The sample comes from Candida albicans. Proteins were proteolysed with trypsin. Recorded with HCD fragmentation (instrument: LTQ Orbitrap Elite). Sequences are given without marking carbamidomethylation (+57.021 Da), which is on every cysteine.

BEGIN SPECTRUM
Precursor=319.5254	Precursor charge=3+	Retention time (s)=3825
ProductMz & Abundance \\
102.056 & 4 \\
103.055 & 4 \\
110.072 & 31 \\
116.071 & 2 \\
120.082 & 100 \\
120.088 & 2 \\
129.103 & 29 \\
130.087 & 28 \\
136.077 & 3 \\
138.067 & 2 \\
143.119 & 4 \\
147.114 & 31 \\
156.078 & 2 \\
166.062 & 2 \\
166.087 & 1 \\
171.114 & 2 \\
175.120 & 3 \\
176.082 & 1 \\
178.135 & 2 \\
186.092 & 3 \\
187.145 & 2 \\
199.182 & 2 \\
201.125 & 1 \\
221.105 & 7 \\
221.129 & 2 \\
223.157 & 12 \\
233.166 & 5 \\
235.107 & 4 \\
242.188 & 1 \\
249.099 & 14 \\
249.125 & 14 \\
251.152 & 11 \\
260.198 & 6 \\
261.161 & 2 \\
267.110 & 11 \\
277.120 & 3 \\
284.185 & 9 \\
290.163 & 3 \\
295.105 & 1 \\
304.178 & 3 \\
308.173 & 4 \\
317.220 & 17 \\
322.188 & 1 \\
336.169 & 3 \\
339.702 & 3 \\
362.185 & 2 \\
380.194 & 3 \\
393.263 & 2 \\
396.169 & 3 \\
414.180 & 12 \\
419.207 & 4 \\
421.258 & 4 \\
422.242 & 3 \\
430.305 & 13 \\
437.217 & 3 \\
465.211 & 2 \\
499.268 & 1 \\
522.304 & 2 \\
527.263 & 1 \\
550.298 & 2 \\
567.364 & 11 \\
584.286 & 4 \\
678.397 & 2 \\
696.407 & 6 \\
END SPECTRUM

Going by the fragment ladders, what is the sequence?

Precursor (3+) at m/z 319.5254: neutral mass 955.554 Da.

y ladder (C-terminus first), start = water + proton (19.018):
y1 147.114: +128.096 = K
y2 260.198: +113.084 = L/I
y3 317.220: +57.022 = G
y4 430.305: +113.085 = L/I
y5 567.364: +137.059 = H
y6 696.407: +129.043 = E
From: last y ion; to: whole peptide (MH+); difference: 260.15 = a gap, perhaps F + L/I

b series | from N-terminus | start H+ (1.007):
b2 261.161: +260.154 = a gap, perhaps F + L/I
b4 527.263: +266.102 = a gap, perhaps E + H

What the steps support is <260.154>EHLGLK; they leave the rest open. Each L may be isoleucine.

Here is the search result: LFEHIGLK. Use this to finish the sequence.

Gap 260.154 -> LF (260.152)
Peptide mass: 955.549 Da (calculated).

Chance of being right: 0.99
Explained peaks: 147.114: y1 | 260.198: y2 | 317.220: y3 | 430.305: y4 | 567.364: y5 | 284.185: y5^2 | 696.407: y6 | 422.242: y7^2 | 261.161: b2 | 527.263: b4 | 129.103: y1-H2O | 130.087: y1-NH3 | 242.188: y2-H2O | 678.397: y6-H2O | 339.702: y6-H2O^2 | 233.166: a2 | 499.268: a4 | 143.119: int(IG-CO) | 171.114: int(IG) | 223.157: int(HI-CO) | 249.099: int(EH-H2O) | 249.125: int(FE-CO) | 251.152: int(HI) | 267.110: int(EH) | 277.120: int(FE) | 308.173: int(HIG) | 362.185: int(EHI-H2O) | 380.194: int(EHI) | 396.169: int(FEH-H2O) | 414.180: int(FEH) | 421.258: int(HIGL) | 437.217: int(EHIG) | 102.056: imm. E | 110.072: imm. H | 120.082: imm. F